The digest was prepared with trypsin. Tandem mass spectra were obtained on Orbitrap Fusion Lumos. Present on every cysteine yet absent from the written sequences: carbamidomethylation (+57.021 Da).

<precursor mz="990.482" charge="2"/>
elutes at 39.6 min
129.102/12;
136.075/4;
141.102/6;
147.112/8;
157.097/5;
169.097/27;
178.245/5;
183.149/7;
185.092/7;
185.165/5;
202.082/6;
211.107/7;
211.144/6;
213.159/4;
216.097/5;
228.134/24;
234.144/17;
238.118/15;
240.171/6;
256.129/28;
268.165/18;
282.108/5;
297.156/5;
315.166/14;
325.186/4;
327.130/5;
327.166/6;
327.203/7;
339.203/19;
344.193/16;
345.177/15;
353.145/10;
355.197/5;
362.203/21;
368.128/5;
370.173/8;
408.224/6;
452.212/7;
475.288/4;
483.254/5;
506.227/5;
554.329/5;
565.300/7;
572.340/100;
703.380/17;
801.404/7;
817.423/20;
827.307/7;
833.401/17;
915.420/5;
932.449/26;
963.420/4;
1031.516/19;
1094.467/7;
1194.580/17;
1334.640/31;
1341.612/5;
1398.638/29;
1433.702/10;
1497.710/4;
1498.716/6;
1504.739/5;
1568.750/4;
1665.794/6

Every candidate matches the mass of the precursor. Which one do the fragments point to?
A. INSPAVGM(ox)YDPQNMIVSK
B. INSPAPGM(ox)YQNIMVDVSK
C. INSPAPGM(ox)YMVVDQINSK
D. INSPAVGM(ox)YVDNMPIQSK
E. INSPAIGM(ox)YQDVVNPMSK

It is D, INSPAVGM(ox)YVDNMPIQSK. Counting the matched b and y ions gives 13 for A, 9 for B, 9 for C, 19 for D and 9 for E.

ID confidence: 99%
Explained peaks: 129.102 is y1-H2O+, 136.075 is immonium Y, 141.102 is int PA-CO, 147.112 is y1+, 157.097 is int VG, 169.097 is int PA, 183.149 is int PI-CO, 185.092 is int SP, 202.082 is int NS, 211.107 is b2-NH3+, 211.144 is int PI, 216.097 is int QS, 228.134 is b2+, 234.144 is y2+, 238.118 is int SPA-H2O, 256.129 is int SPA, 268.165 is int PAV, 297.156 is b3-H2O+, 315.166 is b3+, 325.186 is int PAVG, 339.203 is int PIQ, 344.193 is y3-H2O+, 345.177 is y3-NH3+, 355.197 is int SPAV, 362.203 is y3+, 368.128 is int GM(ox)Y, 370.173 is int NSPA, 475.288 is y4+, 483.254 is b5+, 554.329 is y5-H2O+, 565.300 is b6-NH3+, 572.340 is y5+, 703.380 is y6+, 801.404 is y15-CH4SO++, 817.423 is y7+, 833.401 is y15++, 915.420 is y8-NH3+, 932.449 is y8+, 1031.516 is y9+, 1194.580 is y10+, 1334.640 is y12-CH4SO+, 1341.612 is y11+, 1398.638 is y12+, 1433.702 is y13-CH4SO+, 1497.710 is y13+, 1498.716 is y13+ isotope, 1504.739 is y14-CH4SO+, 1568.750 is y14+, 1665.794 is y15+